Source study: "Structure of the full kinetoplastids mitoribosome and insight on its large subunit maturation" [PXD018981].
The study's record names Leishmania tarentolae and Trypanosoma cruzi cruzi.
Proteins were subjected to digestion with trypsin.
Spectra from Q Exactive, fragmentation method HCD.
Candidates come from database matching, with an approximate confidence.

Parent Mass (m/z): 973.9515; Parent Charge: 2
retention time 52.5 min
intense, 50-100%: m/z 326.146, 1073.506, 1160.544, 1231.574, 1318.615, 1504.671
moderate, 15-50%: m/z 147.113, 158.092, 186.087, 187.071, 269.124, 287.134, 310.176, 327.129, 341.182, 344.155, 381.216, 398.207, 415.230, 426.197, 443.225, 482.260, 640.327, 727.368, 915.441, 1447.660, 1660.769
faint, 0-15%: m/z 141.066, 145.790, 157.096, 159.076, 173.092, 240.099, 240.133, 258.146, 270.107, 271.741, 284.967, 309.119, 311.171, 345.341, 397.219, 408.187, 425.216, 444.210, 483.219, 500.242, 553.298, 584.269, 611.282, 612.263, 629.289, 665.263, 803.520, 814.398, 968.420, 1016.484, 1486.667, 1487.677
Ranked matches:
#1 NATGVGESASGTTSSSATAYK (confidence 0.99)
Intensity explained: 88%
Cleavages seen: 19 of 20
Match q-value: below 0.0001
Species: Leishmania tarentolae
Measured neutral mass: 1945.888 Da
Residues the ladder does not order: N1-A2
Fragment ions: 141.066 = internal TG-H2O, 147.113 = y1+, 157.096 = internal GV, 158.092 = a2+, 159.076 = internal TG, 173.092 = internal AT, 186.087 = b2+, 187.071 = internal GE, 240.133 = internal TGV-H2O, 258.146 = internal TGV, 269.124 = b3-H2O+, 270.107 = b3-NH3+, 287.134 = b3+, 310.176 = y2+, 326.146 = b4-H2O+, 327.129 = b4-NH3+, 344.155 = b4+, 381.216 = y3+, 415.230 = a5+, 425.216 = b5-H2O+, 426.197 = b5-NH3+, 443.225 = b5+, 482.260 = y4+, 483.219 = b6-NH3+, 500.242 = b6+, 553.298 = y5+, 611.282 = b7-H2O+, 612.263 = b7-NH3+, 629.289 = b7+, 640.327 = y6+, 727.368 = y7+, 814.398 = y8+, 915.441 = y9+, 1016.484 = y10+, 1073.506 = y11+, 1160.544 = y12+, 1231.574 = y13+, 1318.615 = y14+, 1447.660 = y15+, 1486.667 = y16-H2O+, 1487.677 = y16-H2O+ M+1, 1504.671 = y16+, 1660.769 = y18+